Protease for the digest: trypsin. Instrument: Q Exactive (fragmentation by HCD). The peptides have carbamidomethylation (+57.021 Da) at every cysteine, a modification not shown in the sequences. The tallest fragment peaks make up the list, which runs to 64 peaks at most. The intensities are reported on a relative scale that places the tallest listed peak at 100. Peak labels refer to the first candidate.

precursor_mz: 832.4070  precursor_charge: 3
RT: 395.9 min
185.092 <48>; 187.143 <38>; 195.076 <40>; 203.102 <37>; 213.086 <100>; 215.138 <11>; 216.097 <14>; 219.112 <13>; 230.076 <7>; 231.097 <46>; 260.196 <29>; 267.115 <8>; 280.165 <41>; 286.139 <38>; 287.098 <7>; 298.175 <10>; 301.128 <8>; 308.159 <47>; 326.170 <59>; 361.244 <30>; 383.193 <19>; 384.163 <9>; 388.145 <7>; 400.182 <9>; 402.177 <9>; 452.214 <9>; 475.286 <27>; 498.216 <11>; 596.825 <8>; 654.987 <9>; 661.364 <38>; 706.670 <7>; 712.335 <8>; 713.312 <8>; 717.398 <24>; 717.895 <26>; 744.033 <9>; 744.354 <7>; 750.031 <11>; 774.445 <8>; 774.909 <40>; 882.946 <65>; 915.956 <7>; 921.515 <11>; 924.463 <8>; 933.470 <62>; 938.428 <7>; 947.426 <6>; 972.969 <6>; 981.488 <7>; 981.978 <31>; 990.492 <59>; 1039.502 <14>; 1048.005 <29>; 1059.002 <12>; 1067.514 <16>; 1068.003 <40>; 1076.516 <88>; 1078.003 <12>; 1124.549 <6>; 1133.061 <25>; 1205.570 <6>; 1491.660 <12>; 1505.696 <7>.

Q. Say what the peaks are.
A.
* 260.196 = y2 +LK
* 361.244 = y3 +T
* 475.286 = y4 +N
* 661.364 = y5 +W
* 774.445 = y6 +I
* 921.515 = y7 +F
* 596.825 = y9^2+ +RD
* 717.398 = y11^2+ +QL
* 774.909 = y12^2+ +D
* 882.946 = y14^2+ +TD
* 933.470 = y15^2+ +T
* 990.492 = y16^2+ +N
* 1048.005 = y17^2+ +D
* 1076.516 = y18^2+ +G
* 1133.061 = y19^2+ +L
* 231.097 = b2 +ET
* 924.463 = y15-18^2+
* 981.488 = y16-18^2+
* 981.978 = y16-17^2+
* 1067.514 = y18-18^2+
* 1124.549 = y19-17^2+
* 213.086 = b2-18
* 326.170 = b3-18
* 383.193 = b4-18
* 498.216 = b5-18
* 713.312 = b7-18
* 203.102 = a2
* 187.143 = int TL-28
* 215.138 = int TL
* 216.097 = int NT
* 230.076 = int DN
* 286.139 = int LGD
* 287.098 = int GDN
* 301.128 = int WN
* 384.163 = int WNT-18
* 388.145 = int GDNT
* 400.182 = int LGDN
* 402.177 = int WNT
* 717.895 = y11^2+ 13C

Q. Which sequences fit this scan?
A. ETLGDNTTDDQLRDFIWNTLK [0.99]

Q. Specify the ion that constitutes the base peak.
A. It is b2-18 at m/z 213.086: the first 2 residues (ET), charge 1+ after loss of water.

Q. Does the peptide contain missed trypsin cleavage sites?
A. Missed after R13; count 1.

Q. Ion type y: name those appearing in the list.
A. y2, y3, y4, y5, y6, y7, y9, y11, y12, y14, y15, y16, y17, y18 and y19.